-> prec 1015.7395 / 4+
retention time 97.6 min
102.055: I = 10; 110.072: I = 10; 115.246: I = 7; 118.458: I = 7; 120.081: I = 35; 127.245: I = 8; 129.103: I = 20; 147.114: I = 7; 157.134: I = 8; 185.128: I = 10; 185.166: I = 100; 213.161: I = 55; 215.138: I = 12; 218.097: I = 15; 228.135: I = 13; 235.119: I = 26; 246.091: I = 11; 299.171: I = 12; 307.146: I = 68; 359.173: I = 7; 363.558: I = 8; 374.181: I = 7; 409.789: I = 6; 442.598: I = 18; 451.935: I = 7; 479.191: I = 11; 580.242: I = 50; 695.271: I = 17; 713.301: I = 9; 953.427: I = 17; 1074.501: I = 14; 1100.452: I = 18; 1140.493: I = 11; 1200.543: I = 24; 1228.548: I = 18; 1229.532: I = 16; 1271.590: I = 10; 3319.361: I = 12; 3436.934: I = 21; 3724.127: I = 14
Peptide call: VIITPHVGSYTDEAALNMIETTFDNVKEYLDTGDC[Carbamidomethyl]K
Assignment confidence: highly likely
Molecular formula: C177H275N43O62S2
Error: +3.9 ppm
Share of listed intensity explained: 74%
Cleavages seen: 10 of 35
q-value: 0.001
Neutral mass: 4058.929 Da
Residues whose order the peaks leave open: V1-I2, I3-M18, I19-E20, T21-V26, E28-L30, G33-D34
Matched peaks:
185.17,a2
307.15,y2
213.16,b2
580.24,y5
120.08,imm. F
235.12,PH internal
129.10,y1-H2O
1100.45,y9
1228.55,y10
695.27,y6
953.43,y16 2+
218.10,NM-CO internal
1074.50,y18 2+
228.14,LN internal
299.17,ALN internal
215.14,IT internal
246.09,NM internal
479.19,y4
110.07,imm. H
185.13,AL internal
102.06,imm. E
157.13,AL-CO internal
147.11,y1

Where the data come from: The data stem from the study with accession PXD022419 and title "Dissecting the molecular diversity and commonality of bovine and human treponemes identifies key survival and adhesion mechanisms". Experimental condition: organism: Treponema sp. T19; material: cell pellet. Digestion: trypsin. The experiment used Q Exactive as its mass spectrometer.